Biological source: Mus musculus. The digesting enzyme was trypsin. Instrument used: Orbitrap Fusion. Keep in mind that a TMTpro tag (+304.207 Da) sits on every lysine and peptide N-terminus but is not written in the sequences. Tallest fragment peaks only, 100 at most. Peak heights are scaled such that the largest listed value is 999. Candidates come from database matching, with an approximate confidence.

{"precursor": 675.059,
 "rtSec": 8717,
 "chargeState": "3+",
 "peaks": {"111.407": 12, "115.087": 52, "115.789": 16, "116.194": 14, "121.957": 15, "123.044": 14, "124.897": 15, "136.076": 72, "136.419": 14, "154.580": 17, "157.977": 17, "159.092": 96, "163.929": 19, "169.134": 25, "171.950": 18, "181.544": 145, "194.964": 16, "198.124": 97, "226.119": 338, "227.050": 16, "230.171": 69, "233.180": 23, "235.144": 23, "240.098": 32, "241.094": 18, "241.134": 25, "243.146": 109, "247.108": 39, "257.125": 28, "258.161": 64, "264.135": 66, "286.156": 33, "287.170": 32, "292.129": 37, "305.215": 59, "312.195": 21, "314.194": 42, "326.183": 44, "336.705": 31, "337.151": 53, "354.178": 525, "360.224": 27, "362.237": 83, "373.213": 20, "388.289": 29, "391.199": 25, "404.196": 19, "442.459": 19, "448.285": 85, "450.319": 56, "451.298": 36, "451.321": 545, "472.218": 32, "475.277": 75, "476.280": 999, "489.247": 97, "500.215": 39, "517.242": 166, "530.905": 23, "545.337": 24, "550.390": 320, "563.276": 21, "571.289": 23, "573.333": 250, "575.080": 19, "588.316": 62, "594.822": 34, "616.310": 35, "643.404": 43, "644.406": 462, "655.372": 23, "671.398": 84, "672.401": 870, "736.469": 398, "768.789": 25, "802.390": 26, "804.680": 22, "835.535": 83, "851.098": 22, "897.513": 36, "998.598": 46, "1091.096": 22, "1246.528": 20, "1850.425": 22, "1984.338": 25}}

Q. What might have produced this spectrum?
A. GNPVPQQYVWVK
Est. probability: 0.99

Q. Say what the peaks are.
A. [(136.08, "immonium Y"), (159.09, "immonium W"), (198.12, "internal PQ-CO"), (226.12, "internal PQ"), (257.13, "internal QQ"), (258.16, "internal VW-CO"), (264.14, "internal QY-CO"), (286.16, "internal VW"), (292.13, "internal QY"), (305.22, "intact tag"), (354.18, "internal PQQ"), (360.22, "y3-NH3^2"), (362.24, "b1"), (391.20, "internal QYV"), (448.29, "a2"), (451.32, "y1"), (476.28, "b2"), (517.24, "internal PQQY"), (545.34, "a3"), (550.39, "y2"), (573.33, "b3"), (616.31, "internal PQQYV"), (644.41, "a4"), (655.37, "b4-NH3"), (672.40, "b4"), (736.47, "y3"), (802.39, "internal PQQYVW"), (835.54, "y4"), (897.51, "b6"), (998.60, "y5")]

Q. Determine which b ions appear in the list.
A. b1, b2, b3, b4 and b6.

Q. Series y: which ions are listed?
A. y1, y2, y3, y4 and y5.

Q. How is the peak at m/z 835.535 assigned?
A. Peak m/z 835.535 -> y4: the last 4 residues (VWVK), charge 1+.

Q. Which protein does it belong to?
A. Cell adhesion molecule 3 (Cadm3, Q99N28), residues 256 to 267.